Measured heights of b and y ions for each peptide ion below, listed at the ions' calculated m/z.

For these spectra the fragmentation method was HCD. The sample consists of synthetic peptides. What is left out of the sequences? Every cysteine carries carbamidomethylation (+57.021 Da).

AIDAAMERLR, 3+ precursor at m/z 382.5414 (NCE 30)
175.119	12	y1+
185.128	6	b2+
222.656	6	y3++
288.203	4	y2+
300.155	2	b3+
352.697	2	y5++
388.216	6	y6++
423.734	47	y7++
481.248	100	y8++
537.790	9	y9++
573.347	2	y4+
704.387	1	y5+
775.424	2	y6+

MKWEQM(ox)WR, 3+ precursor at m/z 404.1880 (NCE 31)
175.119	62	y1+
260.143	8	b2+
288.136	4	b4++
352.165	5	b5++
361.198	100	y2+
383.171	2	y5++
446.222	5	b3+
476.211	2	y6++
508.234	26	y3+
540.258	23	y7++
575.265	4	b4+
636.292	9	y4+
703.323	2	b5+
765.335	16	y5+
951.414	21	y6+

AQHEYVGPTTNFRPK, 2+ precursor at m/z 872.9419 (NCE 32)
200.103	5	b2+
244.166	4	y2+
337.162	31	b3+
400.267	3	y3+
466.204	42	b4+
547.335	2	y4+
629.268	31	b5+
661.378	2	y5+
704.865	3	y12++
728.336	26	b6+
751.363	4	b13++
762.426	4	y6+
773.394	48	y13++
785.358	7	b7+
837.423	4	y14++
960.526	29	y8+
1017.548	100	y9+
1116.616	40	y10+
1279.679	49	y11+
1408.722	26	y12+
1545.781	9	y13+

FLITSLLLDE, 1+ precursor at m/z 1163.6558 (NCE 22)
261.160	4	b2+
263.087	1	y2+
374.244	6	b3+
376.171	4	y3+
475.292	10	b4+
489.255	5	y4+
562.324	22	b5+
602.340	8	y5+
675.408	75	b6+
689.372	8	y6+
788.492	100	b7+
790.419	10	y7+
901.576	41	b8+
903.503	7	y8+
1016.587	23	y9+